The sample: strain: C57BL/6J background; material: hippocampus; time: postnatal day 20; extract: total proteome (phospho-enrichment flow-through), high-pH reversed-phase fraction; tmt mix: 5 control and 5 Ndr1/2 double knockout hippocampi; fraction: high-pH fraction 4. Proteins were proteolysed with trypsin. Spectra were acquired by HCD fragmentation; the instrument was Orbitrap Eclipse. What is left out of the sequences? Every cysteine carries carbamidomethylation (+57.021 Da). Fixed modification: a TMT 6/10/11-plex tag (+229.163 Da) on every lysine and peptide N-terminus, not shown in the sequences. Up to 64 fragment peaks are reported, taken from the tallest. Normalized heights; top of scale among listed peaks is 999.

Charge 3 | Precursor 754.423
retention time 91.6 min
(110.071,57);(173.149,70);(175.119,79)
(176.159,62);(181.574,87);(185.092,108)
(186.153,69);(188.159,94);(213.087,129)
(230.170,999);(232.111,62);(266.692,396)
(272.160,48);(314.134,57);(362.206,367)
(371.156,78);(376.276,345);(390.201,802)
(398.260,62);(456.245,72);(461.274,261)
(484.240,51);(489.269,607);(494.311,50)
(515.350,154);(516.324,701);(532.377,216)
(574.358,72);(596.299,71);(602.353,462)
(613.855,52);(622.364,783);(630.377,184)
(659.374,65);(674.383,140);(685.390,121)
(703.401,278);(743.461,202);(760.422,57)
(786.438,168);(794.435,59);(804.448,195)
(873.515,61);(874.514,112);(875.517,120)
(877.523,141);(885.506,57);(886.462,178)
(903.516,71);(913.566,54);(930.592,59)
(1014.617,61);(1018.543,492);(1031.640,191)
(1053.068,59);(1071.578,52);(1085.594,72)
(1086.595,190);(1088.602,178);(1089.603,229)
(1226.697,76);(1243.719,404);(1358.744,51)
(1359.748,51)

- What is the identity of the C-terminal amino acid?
  Lysine (K).

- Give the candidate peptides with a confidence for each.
  CVLTTVDPDTGIIDRK (firm)

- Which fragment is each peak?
  230.170  cleaved tag
390.201  b1
622.364  y9++
516.324  y7++
489.269  b2
1018.543  b7
602.353  b3
1243.719  y9
266.692  y2++
362.206  a1
376.276  y1
703.401  b4
461.274  a2
532.377  y2
743.461  y4-NH3
804.448  b5
1031.640  y7
630.377  y3-NH3
786.438  b5-H2O
515.350  y2-NH3
213.087  int(DP)
685.390  b4-H2O
875.517  a6
185.092  int(DP-CO)
371.156  int(PDTG)
1226.697  y9-NH3
574.358  a3
903.516  b6
1014.617  y7-NH3
930.592  y6
314.134  int(PDT)
885.506  b6-H2O
913.566  y6-NH3
613.855  y9-NH3++
484.240  int(PDTGI)
1359.748  y10 isotope
1358.744  y10
272.160  int(TGI)